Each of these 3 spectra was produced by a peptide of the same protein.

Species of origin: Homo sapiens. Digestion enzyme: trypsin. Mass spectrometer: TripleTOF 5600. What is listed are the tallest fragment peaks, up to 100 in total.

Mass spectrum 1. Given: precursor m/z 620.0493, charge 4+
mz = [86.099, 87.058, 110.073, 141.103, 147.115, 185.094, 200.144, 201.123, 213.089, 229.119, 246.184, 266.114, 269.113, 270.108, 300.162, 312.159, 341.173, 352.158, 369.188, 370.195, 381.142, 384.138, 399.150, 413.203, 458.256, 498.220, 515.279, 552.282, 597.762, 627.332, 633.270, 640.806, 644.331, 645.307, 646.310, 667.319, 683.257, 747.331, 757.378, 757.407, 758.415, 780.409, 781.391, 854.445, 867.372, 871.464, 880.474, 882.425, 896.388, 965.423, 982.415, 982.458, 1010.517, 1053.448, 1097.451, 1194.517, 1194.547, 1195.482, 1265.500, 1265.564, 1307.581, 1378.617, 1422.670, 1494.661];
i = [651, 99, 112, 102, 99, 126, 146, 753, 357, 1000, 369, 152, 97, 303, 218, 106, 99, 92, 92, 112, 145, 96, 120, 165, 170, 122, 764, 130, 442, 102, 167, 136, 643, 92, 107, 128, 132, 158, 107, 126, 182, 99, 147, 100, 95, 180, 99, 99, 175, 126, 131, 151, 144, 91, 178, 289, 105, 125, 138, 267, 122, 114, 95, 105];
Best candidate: VEAPSLDVHMDSPDINIEGPDVK 99%
Fragment assignments: 147.115 y1, 246.184 y2, 458.256 y4, 515.279 y5, 644.331 y6, 757.407 y7, 871.464 y8, 229.119 b2, 1194.547 b11, 1378.617 b13, 747.331 b14^2, 201.123 a2, 185.094 internal PS, 213.089 internal PD, 270.108 internal GPD, 399.150 internal EGPD, 413.203 internal PSLD, 86.099 immonium L/I, 110.073 immonium H

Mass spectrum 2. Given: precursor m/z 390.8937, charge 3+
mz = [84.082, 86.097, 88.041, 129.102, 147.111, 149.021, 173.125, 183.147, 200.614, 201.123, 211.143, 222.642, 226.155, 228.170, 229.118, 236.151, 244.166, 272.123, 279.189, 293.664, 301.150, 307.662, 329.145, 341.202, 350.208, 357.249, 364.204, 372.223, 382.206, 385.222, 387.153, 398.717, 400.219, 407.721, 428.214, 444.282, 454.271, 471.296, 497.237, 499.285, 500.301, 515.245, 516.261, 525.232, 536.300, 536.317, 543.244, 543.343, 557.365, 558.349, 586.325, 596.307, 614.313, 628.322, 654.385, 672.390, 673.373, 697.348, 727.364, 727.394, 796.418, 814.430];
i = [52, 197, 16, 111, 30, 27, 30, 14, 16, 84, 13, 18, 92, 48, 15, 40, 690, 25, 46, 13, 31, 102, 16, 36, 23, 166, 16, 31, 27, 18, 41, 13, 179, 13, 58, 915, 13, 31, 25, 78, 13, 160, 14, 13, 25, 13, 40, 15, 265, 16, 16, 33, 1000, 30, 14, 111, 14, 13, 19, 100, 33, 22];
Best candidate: VKGDVDISLPK 99%
Fragment assignments: 147.111 y1, 244.166 y2, 357.249 y3, 444.282 y4, 222.642 y4^2, 557.365 y5, 279.189 y5^2, 672.390 y6, 536.300 y10^2, 228.170 b2, 400.219 b4, 200.614 b4^2, 499.285 b5, 614.313 b6, 307.662 b6^2, 727.394 b7, 364.204 b7^2, 814.430 b8, 407.721 b8^2, 129.102 y1-H2O, 226.155 y2-H2O, 654.385 y6-H2O, 211.143 b2-NH3, 382.206 b4-H2O, 596.307 b6-H2O, 796.418 b8-H2O, 398.717 b8-H2O^2, 372.223 a4, 471.296 a5, 385.222 precursor-NH3^3, 201.123 internal IS, 229.118 internal DI, 272.123 internal GDV, 301.150 internal KGD, 387.153 internal GDVD, 84.082 immonium K-NH3, 86.097 immonium L/I, 88.041 immonium D

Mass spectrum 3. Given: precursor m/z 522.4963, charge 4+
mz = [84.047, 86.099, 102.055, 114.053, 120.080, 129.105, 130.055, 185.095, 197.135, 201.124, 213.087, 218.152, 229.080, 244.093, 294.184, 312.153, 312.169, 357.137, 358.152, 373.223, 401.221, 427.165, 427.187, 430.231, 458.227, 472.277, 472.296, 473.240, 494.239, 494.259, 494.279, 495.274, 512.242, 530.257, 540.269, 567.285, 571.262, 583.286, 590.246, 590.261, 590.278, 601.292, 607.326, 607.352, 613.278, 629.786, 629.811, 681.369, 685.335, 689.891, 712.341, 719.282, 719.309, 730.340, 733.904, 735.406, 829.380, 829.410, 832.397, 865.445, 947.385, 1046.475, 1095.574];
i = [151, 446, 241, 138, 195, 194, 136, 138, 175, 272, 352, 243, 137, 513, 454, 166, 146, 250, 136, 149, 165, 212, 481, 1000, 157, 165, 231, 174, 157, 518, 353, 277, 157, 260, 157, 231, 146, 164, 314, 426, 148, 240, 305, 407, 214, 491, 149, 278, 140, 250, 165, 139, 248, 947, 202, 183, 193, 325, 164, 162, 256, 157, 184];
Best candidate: GPFVEAEVPDVDLEC[Carbamidomethyl]PDAK 99%
Fragment assignments: 218.152 y2, 430.231 y4, 590.261 y5, 719.309 y6, 832.397 y7, 1046.475 y9, 629.786 y11^2, 401.221 b4, 530.257 b5, 601.292 b6, 730.340 b7, 829.410 b8, 201.124 y2-NH3, 512.242 b5-H2O, 583.286 b6-H2O, 712.341 b7-H2O, 373.223 a4, 312.153 internal VPD, 473.240 internal PFVE, 540.269 internal PDVDL, 86.099 immonium L/I, 102.055 immonium E, 120.080 immonium F

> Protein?
Neuroblast differentiation-associated protein AHNAK (AHNAK, Q09666).